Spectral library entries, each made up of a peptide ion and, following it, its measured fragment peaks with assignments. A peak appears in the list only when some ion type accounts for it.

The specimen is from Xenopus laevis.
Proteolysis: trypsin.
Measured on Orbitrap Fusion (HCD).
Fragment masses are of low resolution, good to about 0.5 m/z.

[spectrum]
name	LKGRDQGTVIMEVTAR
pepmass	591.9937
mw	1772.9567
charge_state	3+
{175.1, 6935} y(1);
{288.2, 6230} y(5)^2;
{329.2, 2821} y(3)-18;
{347.2, 2857} y(3);
{428.5, 6356} b(8)^2;
{446.3, 5255} y(4);
{478.3, 9169} b(9)^2;
{575.2, 7157} y(5);
{706.3, 9999} y(6);
{707.3, 4956} y(6)+i;
{767.0, 6650} y(14)^2;
{801.5, 3460} y(7)-18;
{819.5, 8373} y(7);
{820.4, 3627} y(7)+i;
{831.1, 4572} y(15)^2;
{955.5, 4075} b(9);
{956.5, 2004} b(9)+i;
{1068.8, 1483} b(10)
Match probability: 99%

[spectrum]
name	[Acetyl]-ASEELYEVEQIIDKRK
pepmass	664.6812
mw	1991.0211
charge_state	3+
{129.0, 8426} y(1)-18;
{136.1, 9999} immonium Y;
{183.2, 2749} b(2)-18;
{201.1, 5182} b(2);
{312.2, 3214} b(3)-18;
{431.3, 3956} y(3);
{441.3, 1804} b(4)-18;
{459.2, 2663} b(4);
{629.6, 4881} y(10)^2;
{711.1, 8817} y(11)^2;
{767.8, 7546} y(12)^2;
{832.0, 8308} y(13)^2;
{896.6, 2725} y(14)^2;
{914.7, 2604} b(15)-18^2;
{940.1, 4087} y(15)^2;
{1029.6, 1655} y(8);
{1128.6, 1116} y(9);
{1257.5, 1423} y(10)
Match probability: 99%